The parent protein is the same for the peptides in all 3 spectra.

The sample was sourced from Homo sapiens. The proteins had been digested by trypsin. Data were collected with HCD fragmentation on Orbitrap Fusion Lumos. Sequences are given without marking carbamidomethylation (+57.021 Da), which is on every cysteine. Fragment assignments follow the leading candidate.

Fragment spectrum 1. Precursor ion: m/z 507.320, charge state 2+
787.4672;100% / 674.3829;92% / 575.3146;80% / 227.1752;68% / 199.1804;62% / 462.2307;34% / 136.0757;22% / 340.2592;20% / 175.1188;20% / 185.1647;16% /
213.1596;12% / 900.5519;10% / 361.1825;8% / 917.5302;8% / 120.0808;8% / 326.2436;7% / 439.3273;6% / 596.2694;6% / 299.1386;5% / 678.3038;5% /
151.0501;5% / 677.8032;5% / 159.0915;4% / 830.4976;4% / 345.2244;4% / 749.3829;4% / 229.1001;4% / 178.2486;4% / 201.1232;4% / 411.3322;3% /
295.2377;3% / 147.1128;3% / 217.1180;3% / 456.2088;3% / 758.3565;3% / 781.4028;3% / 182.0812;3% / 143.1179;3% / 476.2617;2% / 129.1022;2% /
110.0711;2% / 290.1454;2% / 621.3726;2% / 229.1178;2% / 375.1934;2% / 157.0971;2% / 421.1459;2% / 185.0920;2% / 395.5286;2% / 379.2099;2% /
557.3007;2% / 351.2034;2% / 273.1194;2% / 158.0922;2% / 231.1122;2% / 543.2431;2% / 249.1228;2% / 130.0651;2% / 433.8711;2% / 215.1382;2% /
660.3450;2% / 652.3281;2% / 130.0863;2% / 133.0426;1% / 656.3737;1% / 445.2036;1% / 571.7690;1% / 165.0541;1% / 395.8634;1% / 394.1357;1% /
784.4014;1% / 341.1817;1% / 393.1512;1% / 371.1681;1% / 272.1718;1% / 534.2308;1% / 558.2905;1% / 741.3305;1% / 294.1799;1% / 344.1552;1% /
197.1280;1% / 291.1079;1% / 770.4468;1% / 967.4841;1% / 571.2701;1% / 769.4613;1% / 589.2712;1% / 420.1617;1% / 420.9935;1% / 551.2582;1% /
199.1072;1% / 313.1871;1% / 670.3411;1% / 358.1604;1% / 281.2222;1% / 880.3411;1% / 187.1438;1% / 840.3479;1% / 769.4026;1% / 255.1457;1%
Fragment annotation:
- y1-NH3, 158.0922
- y1, 175.1188
- internal IV-CO, 185.1647
- internal LT-CO, 187.1438
- internal LT-H2O, 197.1280
- a2, 199.1804
- internal IV, 213.1596
- internal LT, 215.1382
- b2, 227.1752
- y2-NH3, 273.1194
- y2, 290.1454
- internal LIV, 326.2436
- b3, 340.2592
- y3-NH3, 344.1552
- y3, 361.1825
- a4, 411.3322
- b4, 439.3273
- y4-NH3, 445.2036
- y4, 462.2307
- y5-H2O, 557.3007
- y5-NH3, 558.2905
- y5, 575.3146
- y6-H2O, 656.3737
- y6, 674.3829
- y7-H2O, 769.4613
- y7-NH3, 770.4468
- y7, 787.4672
- y8, 900.5519
Best hit: LLIVLTADR
Posterior probability: 99%

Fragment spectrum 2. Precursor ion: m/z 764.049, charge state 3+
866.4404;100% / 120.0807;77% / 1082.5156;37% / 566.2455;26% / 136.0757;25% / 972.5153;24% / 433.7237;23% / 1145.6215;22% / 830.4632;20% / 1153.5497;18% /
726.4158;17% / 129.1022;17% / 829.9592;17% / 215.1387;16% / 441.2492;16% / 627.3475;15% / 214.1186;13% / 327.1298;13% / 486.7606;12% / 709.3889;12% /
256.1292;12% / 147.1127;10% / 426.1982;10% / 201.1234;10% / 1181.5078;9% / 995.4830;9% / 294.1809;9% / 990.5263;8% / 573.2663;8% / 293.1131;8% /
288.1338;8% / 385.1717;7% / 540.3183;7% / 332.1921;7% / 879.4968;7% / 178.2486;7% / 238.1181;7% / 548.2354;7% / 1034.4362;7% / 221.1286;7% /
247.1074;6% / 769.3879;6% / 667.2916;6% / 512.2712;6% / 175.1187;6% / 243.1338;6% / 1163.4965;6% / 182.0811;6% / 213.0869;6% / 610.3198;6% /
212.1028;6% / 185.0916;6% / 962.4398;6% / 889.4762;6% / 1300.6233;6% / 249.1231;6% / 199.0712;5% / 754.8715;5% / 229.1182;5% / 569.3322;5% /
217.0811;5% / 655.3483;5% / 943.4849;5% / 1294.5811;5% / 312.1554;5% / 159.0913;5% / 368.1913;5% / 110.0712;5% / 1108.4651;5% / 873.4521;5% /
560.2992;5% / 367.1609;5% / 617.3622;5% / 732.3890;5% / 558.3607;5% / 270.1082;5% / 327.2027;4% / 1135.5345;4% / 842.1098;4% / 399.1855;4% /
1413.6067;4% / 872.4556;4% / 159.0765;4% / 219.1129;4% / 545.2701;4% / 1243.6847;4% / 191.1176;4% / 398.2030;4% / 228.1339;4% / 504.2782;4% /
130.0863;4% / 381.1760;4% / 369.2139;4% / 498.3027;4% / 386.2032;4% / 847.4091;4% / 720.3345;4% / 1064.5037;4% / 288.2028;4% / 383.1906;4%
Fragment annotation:
- Imm-F, 120.0807
- y1-H2O, 129.1022
- y1-NH3, 130.0863
- Imm-Y, 136.0757
- y1, 147.1127
- internal AS, 159.0765
- internal FA-CO, 191.1176
- internal SE-H2O, 199.0712
- internal EV-CO, 201.1234
- internal PN, 212.1028
- b2, 214.1186
- internal SE, 217.0811
- internal FA, 219.1129
- y3++, 221.1286
- internal NI, 228.1339
- internal EV, 229.1182
- internal TF, 249.1231
- y2, 294.1809
- internal PND, 327.1298
- b3, 327.2027
- internal ASEP, 385.1717
- internal PNDV, 426.1982
- y7++, 433.7237
- y3, 441.2492
- b8-H2O++, 486.7606
- b4, 498.3027
- y4, 540.3183
- b9-H2O++, 560.2992
- internal PNDVF, 573.2663
- b5-NH3, 610.3198
- b5, 627.3475
- y5, 655.3483
- b6-NH3, 709.3889
- internal PNDVFF, 720.3345
- b6, 726.4158
- y6, 769.3879
- y7, 866.4404
- b7-NH3, 872.4556
- b7-NH3 13C, 873.4521
- b7, 889.4762
- b8-H2O, 972.5153
- b8, 990.5263
- y8, 995.4830
- y9-H2O, 1064.5037
- y9, 1082.5156
- y10-H2O, 1135.5345
- y10, 1153.5497
- y11, 1300.6233
Best hit: VNIK[Carbamyl]EVYTFASEPNDVFFK
Posterior probability: 90%

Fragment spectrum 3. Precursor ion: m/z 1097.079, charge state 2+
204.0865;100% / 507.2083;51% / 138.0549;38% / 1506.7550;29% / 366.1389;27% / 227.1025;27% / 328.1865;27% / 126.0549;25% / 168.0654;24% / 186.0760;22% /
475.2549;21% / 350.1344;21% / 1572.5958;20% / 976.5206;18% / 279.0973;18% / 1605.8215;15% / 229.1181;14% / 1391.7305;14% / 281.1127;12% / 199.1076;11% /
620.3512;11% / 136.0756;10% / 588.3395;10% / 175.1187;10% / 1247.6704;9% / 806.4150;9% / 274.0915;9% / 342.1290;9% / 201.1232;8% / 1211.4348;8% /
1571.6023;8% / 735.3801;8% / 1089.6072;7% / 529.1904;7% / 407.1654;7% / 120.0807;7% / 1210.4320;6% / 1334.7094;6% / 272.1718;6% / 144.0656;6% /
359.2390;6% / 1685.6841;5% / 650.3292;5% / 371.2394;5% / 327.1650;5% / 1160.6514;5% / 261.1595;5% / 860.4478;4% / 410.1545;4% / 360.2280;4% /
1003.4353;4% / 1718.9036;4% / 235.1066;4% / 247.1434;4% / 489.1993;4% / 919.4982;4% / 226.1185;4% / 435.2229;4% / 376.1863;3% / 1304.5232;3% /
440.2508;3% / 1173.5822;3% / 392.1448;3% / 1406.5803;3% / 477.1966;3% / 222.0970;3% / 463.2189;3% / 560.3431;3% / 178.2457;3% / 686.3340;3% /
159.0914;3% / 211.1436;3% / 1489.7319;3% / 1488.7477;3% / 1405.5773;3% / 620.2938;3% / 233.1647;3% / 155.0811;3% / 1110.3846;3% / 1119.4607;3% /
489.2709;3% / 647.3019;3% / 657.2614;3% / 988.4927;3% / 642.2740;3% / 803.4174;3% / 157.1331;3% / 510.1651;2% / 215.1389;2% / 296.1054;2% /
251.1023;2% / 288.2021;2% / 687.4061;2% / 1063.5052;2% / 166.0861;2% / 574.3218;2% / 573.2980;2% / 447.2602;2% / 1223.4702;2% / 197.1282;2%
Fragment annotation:
- Imm-F, 120.0807
- y1, 175.1187
- a2, 201.1232
- b2, 229.1181
- y2, 288.2021
- b3, 328.1865
- y3, 359.2390
- internal IVF, 360.2280
- a4, 447.2602
- b4, 475.2549
- a5, 560.3431
- b5, 588.3395
- y5, 620.3512
- b6, 687.4061
- y6, 735.3801
- y16++, 803.4174
- y7, 806.4150
- y8, 919.4982
- y9, 976.5206
- y10, 1089.6072
- y11, 1160.6514
- y12, 1247.6704
- y13, 1334.7094
- y14, 1391.7305
- y15-H2O, 1488.7477
- y15-NH3, 1489.7319
- y15, 1506.7550
- y16, 1605.8215
- y17, 1718.9036
Best hit: DIVFLVDGSSALGLAN[Deamidated]FNAIR
Posterior probability: 95%

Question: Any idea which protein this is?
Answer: Collagen alpha-3(VI) chain (COL6A3, P12111).